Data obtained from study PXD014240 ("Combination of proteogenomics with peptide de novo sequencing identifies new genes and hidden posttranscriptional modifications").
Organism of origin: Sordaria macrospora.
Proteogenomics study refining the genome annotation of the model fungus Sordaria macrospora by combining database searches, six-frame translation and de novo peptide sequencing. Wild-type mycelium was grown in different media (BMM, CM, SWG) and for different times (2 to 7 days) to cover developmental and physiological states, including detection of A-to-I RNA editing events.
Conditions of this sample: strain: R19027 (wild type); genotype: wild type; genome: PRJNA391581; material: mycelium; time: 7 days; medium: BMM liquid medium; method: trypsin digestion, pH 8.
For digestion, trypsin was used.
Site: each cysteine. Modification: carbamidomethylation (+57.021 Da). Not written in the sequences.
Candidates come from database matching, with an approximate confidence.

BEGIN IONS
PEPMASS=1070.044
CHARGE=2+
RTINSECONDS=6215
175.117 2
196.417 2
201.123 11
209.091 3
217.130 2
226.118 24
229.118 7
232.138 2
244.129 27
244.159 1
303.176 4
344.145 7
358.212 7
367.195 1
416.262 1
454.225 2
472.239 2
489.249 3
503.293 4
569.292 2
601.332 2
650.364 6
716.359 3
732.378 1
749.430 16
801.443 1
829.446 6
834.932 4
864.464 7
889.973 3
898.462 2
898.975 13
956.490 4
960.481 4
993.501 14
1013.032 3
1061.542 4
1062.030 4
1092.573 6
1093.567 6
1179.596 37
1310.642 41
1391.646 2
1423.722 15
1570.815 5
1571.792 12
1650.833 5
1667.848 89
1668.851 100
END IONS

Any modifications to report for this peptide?
No reportable modification.

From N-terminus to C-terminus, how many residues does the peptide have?
Length: 19 residues.

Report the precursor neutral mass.
Neutral mass = 2 × (m/z − 1.00728) = 2138.073 Da.

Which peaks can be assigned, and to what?
175.117 is y1 | 232.138 is y2 | 303.176 is y3 | 416.262 is y4 | 503.293 is y5 | 650.364 is y6 | 749.430 is y7 | 864.464 is y8 | 993.501 is y9 | 1092.573 is y10 | 1179.596 is y11 | 1310.642 is y12 | 1423.722 is y13 | 1667.848 is y15 | 898.462 is y16++ | 229.118 is b2 | 344.145 is b3 | 472.239 is b4 | 569.292 is b5 | 716.359 is b6 | 829.446 is b7 | 960.481 is b8 | 1650.833 is y15-NH3 | 454.225 is b4-H2O | 201.123 is a2 | 1061.542 is precursor-NH3++ | 244.129 is DK internal | 358.212 is PFL internal | 489.249 is PFLM internal | 1668.851 is y15 13C

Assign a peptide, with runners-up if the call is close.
{"DLDKPFLMSVEDVFSIAGR": "99%"}

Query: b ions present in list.
b2, b3, b4, b5, b6, b7 and b8.